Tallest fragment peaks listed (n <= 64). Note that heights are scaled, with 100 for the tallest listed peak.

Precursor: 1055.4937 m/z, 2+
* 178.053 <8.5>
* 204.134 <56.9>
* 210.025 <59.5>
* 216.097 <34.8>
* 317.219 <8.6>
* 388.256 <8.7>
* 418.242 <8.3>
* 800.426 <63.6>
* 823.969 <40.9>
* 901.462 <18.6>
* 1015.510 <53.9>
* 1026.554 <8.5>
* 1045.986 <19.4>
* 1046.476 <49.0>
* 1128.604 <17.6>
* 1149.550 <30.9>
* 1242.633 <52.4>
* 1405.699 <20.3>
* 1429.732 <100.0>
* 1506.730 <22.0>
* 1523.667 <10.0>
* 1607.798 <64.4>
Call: C[Carbamidomethyl]ADGVTTYNLNTPDAVAATR
Posterior probability: 0.90
Could also be: none found
Modifications: carbamidomethylation on C1
Molecular formula: C87H140N26O33S
Theoretical neutral mass: 2108.9797 Da
Precursor error: -3.2 ppm
Matched intensity: 54%
Cleavages seen: 9 of 19
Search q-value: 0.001
Protein match: Malonyl CoA-acyl carrier protein transacylase (fabD, Q88LL7)
Taxon: Pseudomonas putida
Residues whose order the peaks leave open: C1-V5, P13-V16, A17-R20
Annotated peaks:
- 216.097: int. NT
- 418.242: y(4)
- 800.426: y(8)
- 901.462: y(9)
- 1015.510: y(10)
- 1046.476: p-H2O++
- 1128.604: y(11)
- 1242.633: y(12)
- 1405.699: y(13)
- 1506.730: y(14)
- 1607.798: y(15)

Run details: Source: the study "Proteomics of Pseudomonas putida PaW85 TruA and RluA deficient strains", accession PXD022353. Organism of origin: Pseudomonas putida KT2440. Recorded for this sample: strain: PaW85 (KT2440 isogenic); material: whole cells; genotype: rluA deletion; medium: M9 glucose + casamino acids; time: mid-log phase. Proteolytic enzyme: trypsin. The instrument was LTQ Orbitrap XL.